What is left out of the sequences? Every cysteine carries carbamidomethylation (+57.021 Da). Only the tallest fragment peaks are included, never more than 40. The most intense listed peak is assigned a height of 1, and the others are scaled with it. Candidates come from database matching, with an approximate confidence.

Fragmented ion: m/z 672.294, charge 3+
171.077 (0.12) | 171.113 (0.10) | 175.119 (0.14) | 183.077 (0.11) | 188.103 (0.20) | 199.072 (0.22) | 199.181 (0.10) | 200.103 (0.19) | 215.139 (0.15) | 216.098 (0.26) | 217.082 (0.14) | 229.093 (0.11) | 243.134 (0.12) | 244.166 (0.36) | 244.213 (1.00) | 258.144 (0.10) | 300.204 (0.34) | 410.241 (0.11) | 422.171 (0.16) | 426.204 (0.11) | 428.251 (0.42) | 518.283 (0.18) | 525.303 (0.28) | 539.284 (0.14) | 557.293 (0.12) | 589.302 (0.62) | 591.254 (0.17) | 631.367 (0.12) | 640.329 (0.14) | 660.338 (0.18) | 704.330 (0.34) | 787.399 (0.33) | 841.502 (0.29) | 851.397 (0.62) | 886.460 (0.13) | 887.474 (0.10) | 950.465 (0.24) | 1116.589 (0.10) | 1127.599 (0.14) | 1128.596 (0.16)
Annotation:
ion	m/z
y2 +PK	244.166
y4 +PS	428.251
y5 +E	557.293
y6 +M(ox)	704.330
y7 +F	851.397
y7^2	426.204
y8 +V	950.465
b2 +AQ	200.103
b5 +NNY	591.254
y4-18	410.241
y5-18	539.284
y6-64	640.329
y7-64	787.399
b2-17	183.077
Possible peptides: {"AQNNYEESEVFM(ox)EPSPK": "near certain"}
Modifications: oxidation on M12; Molecular formula: C86H127N21O33S; Explained intensity: 38%; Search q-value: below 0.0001; Protein: Gelsolin repeat protein, putative (EHI_009570, C4LZ32); Protein positions: 374-390; Neutral mass: 2013.860 Da
Looks chimeric with: NTGDNPLIIEEK, charge 2, m/z 671.85; its peaks: b2 216.098, y4 518.283, y5 631.367, y7 841.502, y10 1127.599

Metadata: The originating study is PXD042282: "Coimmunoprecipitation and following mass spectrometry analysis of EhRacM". Source organism: Entamoeba histolytica HM-1:IMSS. Conditions of this sample: strain: HM-1:IMSS; material: trophozoites; genotype: HA-EhRacM overexpression; treatment: DSP crosslinking; medium: BIS medium; extract: anti-HA co-immunoprecipitation eluate. Digest: trypsin. Acquired on Orbitrap Fusion Lumos.